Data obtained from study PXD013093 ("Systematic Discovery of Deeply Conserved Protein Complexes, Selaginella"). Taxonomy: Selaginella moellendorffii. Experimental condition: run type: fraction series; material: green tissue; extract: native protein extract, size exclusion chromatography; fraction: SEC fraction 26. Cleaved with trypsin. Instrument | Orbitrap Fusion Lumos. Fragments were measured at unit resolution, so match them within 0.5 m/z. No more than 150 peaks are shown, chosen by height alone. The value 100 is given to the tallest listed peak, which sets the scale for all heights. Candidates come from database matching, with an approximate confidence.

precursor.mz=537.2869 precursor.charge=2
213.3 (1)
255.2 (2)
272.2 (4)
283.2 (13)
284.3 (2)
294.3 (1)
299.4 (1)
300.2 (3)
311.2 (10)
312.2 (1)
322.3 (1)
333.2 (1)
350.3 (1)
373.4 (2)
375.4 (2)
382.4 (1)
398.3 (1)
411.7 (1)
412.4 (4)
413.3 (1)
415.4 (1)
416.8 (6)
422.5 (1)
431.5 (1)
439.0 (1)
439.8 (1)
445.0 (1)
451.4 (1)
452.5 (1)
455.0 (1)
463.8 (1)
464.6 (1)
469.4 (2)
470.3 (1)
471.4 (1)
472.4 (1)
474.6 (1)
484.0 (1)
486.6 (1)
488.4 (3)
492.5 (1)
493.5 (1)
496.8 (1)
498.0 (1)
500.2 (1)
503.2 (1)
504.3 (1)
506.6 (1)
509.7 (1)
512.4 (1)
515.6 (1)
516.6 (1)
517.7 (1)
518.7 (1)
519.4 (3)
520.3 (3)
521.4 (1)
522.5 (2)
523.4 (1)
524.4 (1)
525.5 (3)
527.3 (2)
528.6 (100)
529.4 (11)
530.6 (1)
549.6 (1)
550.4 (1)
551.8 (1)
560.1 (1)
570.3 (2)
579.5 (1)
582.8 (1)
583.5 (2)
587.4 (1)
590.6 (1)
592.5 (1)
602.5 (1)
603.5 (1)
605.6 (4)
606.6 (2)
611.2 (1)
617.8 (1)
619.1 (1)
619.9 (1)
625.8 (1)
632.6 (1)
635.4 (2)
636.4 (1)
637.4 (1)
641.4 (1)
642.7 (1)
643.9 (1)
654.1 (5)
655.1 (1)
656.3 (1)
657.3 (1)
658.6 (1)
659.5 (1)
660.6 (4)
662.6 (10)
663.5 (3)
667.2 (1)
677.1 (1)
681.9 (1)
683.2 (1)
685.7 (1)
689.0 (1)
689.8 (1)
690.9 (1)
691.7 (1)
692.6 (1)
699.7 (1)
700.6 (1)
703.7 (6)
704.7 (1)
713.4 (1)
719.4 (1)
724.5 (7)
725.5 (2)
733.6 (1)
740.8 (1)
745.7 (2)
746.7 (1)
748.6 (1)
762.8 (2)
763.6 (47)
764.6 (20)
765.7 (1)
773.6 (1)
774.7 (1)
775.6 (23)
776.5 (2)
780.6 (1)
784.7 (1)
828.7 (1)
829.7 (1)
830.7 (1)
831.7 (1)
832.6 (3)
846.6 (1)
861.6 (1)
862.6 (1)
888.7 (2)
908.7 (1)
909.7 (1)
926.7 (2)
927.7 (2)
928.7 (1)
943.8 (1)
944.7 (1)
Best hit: FYTGPTIFK [firm]
Mods: none; Molecular formula: C54H76N10O13; Theoretical neutral mass: 1072.5593 Da; Mass error: -0.1 ppm; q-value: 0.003; Precursor neutral mass: 1072.559 Da; Order taken from the database: P5-K9
Peak labels: a2 = 283.2, b2 = 311.2, y7-H2O++ = 373.4, b3 = 412.4, b3 isotope = 413.3, p-H2O++ = 528.6, y5 = 605.6, y6 = 662.6, y6 isotope = 663.5, y7 = 763.6, y7 isotope = 764.6, y8 = 926.7